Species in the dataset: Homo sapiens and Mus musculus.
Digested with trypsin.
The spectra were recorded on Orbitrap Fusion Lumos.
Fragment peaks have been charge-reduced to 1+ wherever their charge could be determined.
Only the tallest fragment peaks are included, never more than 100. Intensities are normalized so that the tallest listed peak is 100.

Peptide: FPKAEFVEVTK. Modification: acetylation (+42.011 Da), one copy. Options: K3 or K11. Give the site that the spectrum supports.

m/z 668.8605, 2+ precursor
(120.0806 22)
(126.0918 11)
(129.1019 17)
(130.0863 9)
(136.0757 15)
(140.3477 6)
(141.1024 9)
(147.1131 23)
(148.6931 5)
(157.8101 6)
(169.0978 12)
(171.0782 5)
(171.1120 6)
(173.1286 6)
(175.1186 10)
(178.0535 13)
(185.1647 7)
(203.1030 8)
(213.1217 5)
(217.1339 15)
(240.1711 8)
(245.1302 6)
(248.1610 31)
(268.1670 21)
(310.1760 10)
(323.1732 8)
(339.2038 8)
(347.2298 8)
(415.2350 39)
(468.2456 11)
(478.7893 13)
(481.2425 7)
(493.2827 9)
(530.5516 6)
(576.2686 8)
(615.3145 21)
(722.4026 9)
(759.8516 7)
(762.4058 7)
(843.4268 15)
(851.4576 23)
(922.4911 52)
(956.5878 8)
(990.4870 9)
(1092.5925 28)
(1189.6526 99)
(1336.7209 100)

K3 bears the modification, and the peptide is FPK(ac)AEFVEVTK. The evidence from y(2) at 248.1610, b(3) at 415.2350 and y(8) at 922.4911 fits K3 and not K11.

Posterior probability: 90%
Assignments:
  120.0806 imm F
  126.0918 imm K(ac)-NH3
  129.1019 y(1)-H2O
  130.0863 y(1)-NH3
  147.1131 y(1)
  217.1339 a(2)
  240.1711 int(PK(ac)-CO)
  245.1302 b(2)
  248.1610 y(2)
  268.1670 int(PK(ac))
  339.2038 int(PK(ac)A)
  347.2298 y(3)
  415.2350 b(3)
  468.2456 int(PK(ac)AE)
  615.3145 b(5)
  722.4026 y(6)
  851.4576 y(7)
  922.4911 y(8)
  990.4870 b(8)
  1092.5925 y(9)
  1189.6526 y(10)
  1336.7209 precursor